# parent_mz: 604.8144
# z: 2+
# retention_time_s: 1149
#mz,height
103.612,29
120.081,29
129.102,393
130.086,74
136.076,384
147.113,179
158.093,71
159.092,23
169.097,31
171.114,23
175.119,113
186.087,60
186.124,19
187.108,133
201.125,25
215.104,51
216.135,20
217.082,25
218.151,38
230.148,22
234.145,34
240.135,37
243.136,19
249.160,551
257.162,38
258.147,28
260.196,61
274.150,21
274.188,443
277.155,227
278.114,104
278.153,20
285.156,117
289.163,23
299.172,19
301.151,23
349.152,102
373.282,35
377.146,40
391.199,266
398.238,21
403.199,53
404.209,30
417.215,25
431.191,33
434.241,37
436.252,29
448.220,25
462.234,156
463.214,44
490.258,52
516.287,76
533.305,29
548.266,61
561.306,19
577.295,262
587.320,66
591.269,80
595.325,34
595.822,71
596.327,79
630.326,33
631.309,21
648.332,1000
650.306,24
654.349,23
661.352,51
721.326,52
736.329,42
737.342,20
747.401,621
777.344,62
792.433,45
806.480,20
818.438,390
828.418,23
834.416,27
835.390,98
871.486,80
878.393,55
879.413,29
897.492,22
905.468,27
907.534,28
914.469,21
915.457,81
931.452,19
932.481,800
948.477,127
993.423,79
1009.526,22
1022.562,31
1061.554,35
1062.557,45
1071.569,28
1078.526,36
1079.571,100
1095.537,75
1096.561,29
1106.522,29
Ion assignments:
136.08	imm(Y)
158.09	y_1-17
171.11	int AV
175.12	y_1
186.09	int NA
187.11	int DV-28
215.10	int DV
217.08	int TD
240.14	int VAS-18
249.16	a_2
257.16	y_2-17
258.15	int VAS
274.19	y_2
277.16	b_2
278.11	int YN
285.16	int NAV
349.15	int YNA
391.20	b_3
434.24	a_4
448.22	int YNAV
462.23	b_4
490.26	y_4
533.31	a_5
561.31	b_5
577.30	y_5
630.33	y_6-18
631.31	y_6-17
648.33	y_6
747.40	y_7
818.44	y_8
914.47	y_9-18
915.46	y_9-17
932.48	y_9
1078.53	y_10-17
1095.54	y_10
Possible identities:
1) LYNAVASTDVR - 0.90
Calculated mass: 1207.6197 Da; Precursor mass error: -4.5 ppm; Matched intensity: 67%; Backbone bonds with an ion: 9 of 10; Measured neutral mass: 1207.614 Da
Likely co-fragmented peptide: KGDTYNGVLLK, 2+, precursor 604.34. Ions: y_1 147.11, b_2 186.12, y_2 260.20, b_3 301.15, y_3 373.28, b_7 736.33, y_7 806.48, b_8 835.39, b_9 948.48, y_10 1079.57

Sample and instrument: Species listed for the study: Cellulophaga lytica and Pseudosulfitobacter pseudonitzschiae. Protease used: trypsin. Which instrument and fragmentation? Orbitrap Exploris 480 and HCD.